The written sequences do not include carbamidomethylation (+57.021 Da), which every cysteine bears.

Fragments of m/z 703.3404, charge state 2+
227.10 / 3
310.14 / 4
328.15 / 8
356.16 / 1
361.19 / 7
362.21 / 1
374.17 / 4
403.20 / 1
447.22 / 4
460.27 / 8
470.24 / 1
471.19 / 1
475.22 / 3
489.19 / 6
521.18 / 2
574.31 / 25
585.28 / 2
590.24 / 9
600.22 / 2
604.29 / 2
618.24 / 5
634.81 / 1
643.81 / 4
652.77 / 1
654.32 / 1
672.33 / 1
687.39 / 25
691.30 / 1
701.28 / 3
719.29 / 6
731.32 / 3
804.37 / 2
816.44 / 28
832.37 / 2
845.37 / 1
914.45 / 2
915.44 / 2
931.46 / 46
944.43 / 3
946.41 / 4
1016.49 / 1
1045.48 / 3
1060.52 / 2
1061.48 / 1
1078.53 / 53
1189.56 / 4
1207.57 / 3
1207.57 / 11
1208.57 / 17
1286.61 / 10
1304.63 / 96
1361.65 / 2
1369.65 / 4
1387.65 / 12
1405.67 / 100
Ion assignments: {"361.19": "y2 +WR", "460.27": "y3 +V", "574.31": "y4 +N", "687.39": "y5 +L", "816.44": "y6 +E", "931.46": "y7 +D", "1078.53": "y8 +F", "1207.57": "y9 +E", "604.29": "y9²⁺", "1304.63": "y10 +P", "328.15": "b3 +TPE", "590.24": "b5 +FD", "719.29": "b6 +E", "832.37": "b7 +L", "946.41": "b8 +N", "1045.48": "b9 +V", "1060.52": "y8-H2O", "1189.56": "y9-H2O", "1286.61": "y10-H2O", "643.81": "y10-H2O²⁺", "310.14": "b3-H2O", "701.28": "b6-H2O", "804.37": "a7", "1405.67": "prec", "227.10": "int(PE)", "356.16": "int(PEF-H2O)", "374.17": "int(PEF)", "489.19": "int(PEFD)", "521.18": "int(EFDE)", "618.24": "int(PEFDE)", "731.32": "int(PEFDEL)"}
Top hit: TPEFDELNVWR
Reliability: almost certain
Theoretical neutral mass: 1404.6674 Da
Share of listed intensity explained: 87%
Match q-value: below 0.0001

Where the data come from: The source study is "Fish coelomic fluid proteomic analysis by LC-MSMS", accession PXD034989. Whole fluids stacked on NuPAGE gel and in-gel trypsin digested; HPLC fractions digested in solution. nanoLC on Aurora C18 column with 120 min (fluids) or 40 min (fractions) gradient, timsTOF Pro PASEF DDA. Enzyme: trypsin. MS instrument: timsTOF Pro.